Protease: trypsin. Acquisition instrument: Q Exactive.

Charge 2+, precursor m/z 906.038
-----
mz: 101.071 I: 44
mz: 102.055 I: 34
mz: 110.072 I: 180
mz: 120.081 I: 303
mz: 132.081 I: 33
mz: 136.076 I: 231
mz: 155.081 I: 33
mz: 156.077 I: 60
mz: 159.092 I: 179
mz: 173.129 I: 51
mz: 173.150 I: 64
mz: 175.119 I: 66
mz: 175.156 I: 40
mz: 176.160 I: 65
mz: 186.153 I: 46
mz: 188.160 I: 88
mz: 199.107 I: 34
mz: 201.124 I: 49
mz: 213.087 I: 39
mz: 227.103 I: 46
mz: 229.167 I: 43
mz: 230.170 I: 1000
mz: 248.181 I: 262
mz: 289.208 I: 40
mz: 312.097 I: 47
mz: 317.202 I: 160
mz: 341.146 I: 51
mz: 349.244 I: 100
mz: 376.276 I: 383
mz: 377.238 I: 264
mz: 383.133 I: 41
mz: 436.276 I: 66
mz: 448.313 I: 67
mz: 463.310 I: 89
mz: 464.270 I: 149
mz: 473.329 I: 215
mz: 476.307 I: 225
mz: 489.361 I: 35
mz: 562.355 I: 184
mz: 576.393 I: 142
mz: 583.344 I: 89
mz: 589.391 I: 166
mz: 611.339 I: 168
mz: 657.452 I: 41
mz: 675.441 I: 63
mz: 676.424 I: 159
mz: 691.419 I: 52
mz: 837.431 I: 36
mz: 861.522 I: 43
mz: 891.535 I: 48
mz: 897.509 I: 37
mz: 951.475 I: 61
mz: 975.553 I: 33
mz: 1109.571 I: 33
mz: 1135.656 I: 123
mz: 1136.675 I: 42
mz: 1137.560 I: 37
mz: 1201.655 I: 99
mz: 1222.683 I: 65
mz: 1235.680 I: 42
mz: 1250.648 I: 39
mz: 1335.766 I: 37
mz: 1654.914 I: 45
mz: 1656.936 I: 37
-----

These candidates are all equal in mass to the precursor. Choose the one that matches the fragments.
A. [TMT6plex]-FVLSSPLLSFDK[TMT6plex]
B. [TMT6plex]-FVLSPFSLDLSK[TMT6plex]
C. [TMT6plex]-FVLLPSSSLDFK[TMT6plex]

B
Tally of matched b and y ions: 8 for A, 13 for B and 6 for C.

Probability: 0.99
Fragment annotation: {"y1": 376.276, "y2": 463.310, "y3": 576.393, "y4": 691.419, "y6": 891.535, "y8": 1135.656, "y9": 1222.683, "y10": 1335.766, "b1": 377.238, "b2": 476.307, "b3": 589.391, "b4": 676.424, "b9": 1235.680, "a1": 349.244, "a2": 448.313, "imm. F": 120.081, "whole tag": 230.170}
Apparently also in the isolation window: [TMT6plex]-SFFPENWLWK[TMT6plex], 2+, precursor 906.50. Ions: b2 464.270, y2 562.355, b3 611.339, y3 675.441, b5 837.431, y4 861.522, b6 951.475, b7 1137.560, y7 1201.655, b8 1250.648